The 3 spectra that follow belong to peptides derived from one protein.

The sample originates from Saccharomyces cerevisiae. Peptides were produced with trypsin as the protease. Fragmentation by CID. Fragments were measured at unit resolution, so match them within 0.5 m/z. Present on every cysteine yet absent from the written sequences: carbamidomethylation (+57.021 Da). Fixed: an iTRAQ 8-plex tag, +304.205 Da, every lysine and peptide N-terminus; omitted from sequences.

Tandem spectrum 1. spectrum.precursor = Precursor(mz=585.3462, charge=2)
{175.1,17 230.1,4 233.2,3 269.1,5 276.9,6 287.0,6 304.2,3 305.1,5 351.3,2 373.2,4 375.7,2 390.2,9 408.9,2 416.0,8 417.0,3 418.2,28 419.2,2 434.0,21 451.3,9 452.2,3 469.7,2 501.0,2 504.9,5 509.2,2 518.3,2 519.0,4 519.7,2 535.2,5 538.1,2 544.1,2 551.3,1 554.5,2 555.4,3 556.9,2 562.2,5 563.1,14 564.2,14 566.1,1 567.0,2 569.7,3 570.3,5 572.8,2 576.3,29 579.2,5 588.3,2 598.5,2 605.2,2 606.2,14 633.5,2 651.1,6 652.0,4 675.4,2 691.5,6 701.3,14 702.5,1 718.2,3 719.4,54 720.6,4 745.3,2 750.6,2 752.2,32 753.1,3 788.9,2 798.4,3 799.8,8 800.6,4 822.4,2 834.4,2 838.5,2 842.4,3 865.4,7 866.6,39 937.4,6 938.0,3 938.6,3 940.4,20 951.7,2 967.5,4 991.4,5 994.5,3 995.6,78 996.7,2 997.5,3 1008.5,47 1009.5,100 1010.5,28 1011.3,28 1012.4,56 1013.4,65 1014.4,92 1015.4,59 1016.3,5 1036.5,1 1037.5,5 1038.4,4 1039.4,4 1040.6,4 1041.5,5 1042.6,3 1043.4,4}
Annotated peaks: 175.1 is y1 | 304.2 is y2 | 390.2 is a1 | 418.2 is b1 | 419.2 is b1 iso1 | 434.0 is y3-NH3 | 451.3 is y3 | 452.2 is y3 iso1 | 576.3 is parent-H2O 2+ | 588.3 is b3-H2O | 606.2 is b3 | 701.3 is b4-H2O | 702.5 is b4-H2O iso1 | 719.4 is b4 | 720.6 is b4 iso1 | 752.2 is y6 | 753.1 is y6 iso1 | 866.6 is b5 | 995.6 is b6 | 996.7 is b6 iso1
Possible identities:
* LTSIFER, 99%

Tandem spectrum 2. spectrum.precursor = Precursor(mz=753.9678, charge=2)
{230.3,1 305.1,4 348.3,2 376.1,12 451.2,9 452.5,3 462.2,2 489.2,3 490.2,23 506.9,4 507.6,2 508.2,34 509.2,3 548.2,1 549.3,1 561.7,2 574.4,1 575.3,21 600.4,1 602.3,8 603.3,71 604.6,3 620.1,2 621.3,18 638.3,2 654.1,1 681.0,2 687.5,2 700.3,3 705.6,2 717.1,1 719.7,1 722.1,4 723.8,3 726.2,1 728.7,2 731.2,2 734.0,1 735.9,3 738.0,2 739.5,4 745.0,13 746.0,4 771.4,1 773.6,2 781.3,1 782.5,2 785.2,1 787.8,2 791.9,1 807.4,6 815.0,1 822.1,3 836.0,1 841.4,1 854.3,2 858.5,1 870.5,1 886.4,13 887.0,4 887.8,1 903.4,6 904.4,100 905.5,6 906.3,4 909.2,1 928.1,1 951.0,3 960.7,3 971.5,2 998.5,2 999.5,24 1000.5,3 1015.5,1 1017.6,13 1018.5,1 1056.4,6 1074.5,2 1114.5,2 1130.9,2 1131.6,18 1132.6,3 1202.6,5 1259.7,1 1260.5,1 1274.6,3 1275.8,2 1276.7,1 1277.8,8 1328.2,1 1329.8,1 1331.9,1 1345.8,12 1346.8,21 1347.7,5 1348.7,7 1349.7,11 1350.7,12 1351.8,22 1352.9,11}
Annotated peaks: 348.3 is a1 | 376.1 is b1 | 451.2 is y1 | 490.2 is b2 | 508.2 is y2 | 509.2 is y2 iso1 | 575.3 is a3 | 603.3 is b3 | 621.3 is y3 | 700.3 is b4 | 745.0 is parent-H2O 2+ | 807.4 is y4 | 886.4 is b5 | 904.4 is y5 | 905.5 is y5 iso1 | 971.5 is a6 | 999.5 is b6 | 1017.6 is y6 | 1018.5 is y6 iso1 | 1056.4 is b7 | 1131.6 is y7 | 1132.6 is y7 iso1
Possible identities:
* ANLPWLGK, 99%

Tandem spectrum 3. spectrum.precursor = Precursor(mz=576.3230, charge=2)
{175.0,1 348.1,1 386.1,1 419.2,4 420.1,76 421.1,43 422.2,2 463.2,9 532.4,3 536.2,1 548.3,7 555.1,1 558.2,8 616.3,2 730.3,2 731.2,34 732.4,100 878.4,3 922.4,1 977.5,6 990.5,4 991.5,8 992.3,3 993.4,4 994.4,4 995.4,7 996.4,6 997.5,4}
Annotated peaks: 175.0 is y1 | 420.1 is b1 | 536.2 is y4 | 616.3 is b3 | 731.2 is b4 | 732.4 is y6 | 878.4 is b5 | 977.5 is b6
Possible identities:
* DPVDFVR, 99%

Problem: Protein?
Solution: 26S proteasome regulatory subunit RPN2 (RPN2, P32565).

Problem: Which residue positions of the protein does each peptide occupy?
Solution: LTSIFER (133-139), ANLPWLGK (351-358), DPVDFVR (647-653).

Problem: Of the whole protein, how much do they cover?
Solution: In residues: 22 of 945, or 2%.